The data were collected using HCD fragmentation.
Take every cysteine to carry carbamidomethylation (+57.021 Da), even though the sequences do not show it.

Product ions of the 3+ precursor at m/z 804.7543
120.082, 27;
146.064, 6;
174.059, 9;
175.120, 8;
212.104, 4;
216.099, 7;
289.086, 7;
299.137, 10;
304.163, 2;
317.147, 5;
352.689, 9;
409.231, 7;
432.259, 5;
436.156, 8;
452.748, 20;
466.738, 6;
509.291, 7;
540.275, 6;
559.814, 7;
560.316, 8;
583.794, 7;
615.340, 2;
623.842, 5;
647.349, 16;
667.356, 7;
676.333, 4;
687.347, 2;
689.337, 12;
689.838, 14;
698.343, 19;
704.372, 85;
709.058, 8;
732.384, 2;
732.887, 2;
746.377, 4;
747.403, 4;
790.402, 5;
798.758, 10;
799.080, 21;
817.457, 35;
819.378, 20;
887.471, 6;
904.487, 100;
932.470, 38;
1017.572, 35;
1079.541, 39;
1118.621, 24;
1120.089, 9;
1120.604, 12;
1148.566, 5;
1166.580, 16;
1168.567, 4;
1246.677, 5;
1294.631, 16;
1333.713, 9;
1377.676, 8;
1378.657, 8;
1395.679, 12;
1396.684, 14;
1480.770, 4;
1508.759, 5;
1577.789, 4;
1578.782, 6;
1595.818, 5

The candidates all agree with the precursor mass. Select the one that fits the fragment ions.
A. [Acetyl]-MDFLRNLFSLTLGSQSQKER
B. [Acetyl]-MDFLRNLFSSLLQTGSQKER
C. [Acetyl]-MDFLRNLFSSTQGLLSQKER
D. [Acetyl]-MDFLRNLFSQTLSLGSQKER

[Acetyl]-MDFLRNLFSQTLSLGSQKER, listed as D.

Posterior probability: 0.99
Ions assigned: 175.120 -> y1, 304.163 -> y2, 432.259 -> y3, 560.316 -> y4, 647.349 -> y5, 704.372 -> y6, 352.689 -> y6²⁺, 817.457 -> y7, 409.231 -> y7²⁺, 904.487 -> y8, 452.748 -> y8²⁺, 1017.572 -> y9, 509.291 -> y9²⁺, 1118.621 -> y10, 559.814 -> y10²⁺, 1246.677 -> y11, 623.842 -> y11²⁺, 1333.713 -> y12, 667.356 -> y12²⁺, 1480.770 -> y13, 1120.089 -> y19²⁺, 174.059 -> b1, 289.086 -> b2, 436.156 -> b3, 819.378 -> b6, 932.470 -> b7, 466.738 -> b7²⁺, 1079.541 -> b8, 540.275 -> b8²⁺, 1166.580 -> b9, 583.794 -> b9²⁺, 1294.631 -> b10, 1395.679 -> b11, 698.343 -> b11²⁺, 1508.759 -> b12, 687.347 -> y6-NH3, 887.471 -> y8-NH3, 732.384 -> y13-NH3²⁺, 1148.566 -> b9-H2O, 1377.676 -> b11-H2O, 1378.657 -> b11-NH3, 689.337 -> b11-H2O²⁺, 689.838 -> b11-NH3²⁺, 746.377 -> b12-NH3²⁺, 1577.789 -> b13-H2O, 1578.782 -> b13-NH3, 146.064 -> a1, 798.758 -> precursor-H2O³⁺, 799.080 -> precursor-NH3³⁺, 216.099 -> internal SQ, 299.137 -> internal SQT-H2O, 317.147 -> internal SQT, 120.082 -> imm(F), 732.887 -> y13-NH3²⁺ iso1, 1396.684 -> b11 iso1